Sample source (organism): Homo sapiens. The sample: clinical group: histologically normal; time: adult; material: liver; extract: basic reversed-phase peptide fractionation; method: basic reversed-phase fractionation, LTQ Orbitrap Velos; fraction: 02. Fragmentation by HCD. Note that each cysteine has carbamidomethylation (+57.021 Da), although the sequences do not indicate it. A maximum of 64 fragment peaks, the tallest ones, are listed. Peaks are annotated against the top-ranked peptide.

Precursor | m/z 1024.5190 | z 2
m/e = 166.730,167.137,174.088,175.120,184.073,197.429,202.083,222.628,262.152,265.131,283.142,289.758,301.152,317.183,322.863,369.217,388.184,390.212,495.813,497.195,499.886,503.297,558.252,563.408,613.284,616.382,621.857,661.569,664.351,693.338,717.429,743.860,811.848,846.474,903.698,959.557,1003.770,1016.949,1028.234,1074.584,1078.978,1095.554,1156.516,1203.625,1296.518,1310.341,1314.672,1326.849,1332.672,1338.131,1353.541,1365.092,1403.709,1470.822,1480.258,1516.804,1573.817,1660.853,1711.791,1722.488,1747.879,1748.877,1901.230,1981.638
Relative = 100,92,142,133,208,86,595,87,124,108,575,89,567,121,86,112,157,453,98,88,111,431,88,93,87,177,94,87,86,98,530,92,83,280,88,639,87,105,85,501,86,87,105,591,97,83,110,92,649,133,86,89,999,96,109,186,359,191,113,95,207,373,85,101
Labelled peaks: {"y12": 1403.709, "y11": 1332.672, "y8": 959.557, "b2": 202.083, "y10": 1203.625, "b3-H2O": 283.142, "b3": 301.152, "y6": 717.429, "y9": 1074.584, "y3": 390.212, "y4": 503.297, "y16 M+1": 1748.877, "y14": 1573.817, "y7": 846.474, "b2-H2O": 184.073, "y16": 1747.879, "y15": 1660.853, "y13": 1516.804, "y5": 616.382, "b4": 388.184, "a2": 174.088, "y1": 175.120, "y2": 262.152, "y11-H2O": 1314.672}
Best hit: NSVSSGLAEEDLETLLQSR
How sure: near certain
Explained intensity: 71% | Protein: Citramalyl-CoA lyase, mitochondrial (CLYBL, Q8N0X4) | Species: Homo sapiens | Neutral mass: 2047.023 Da | Order not fixed by the main ion series: N1-S2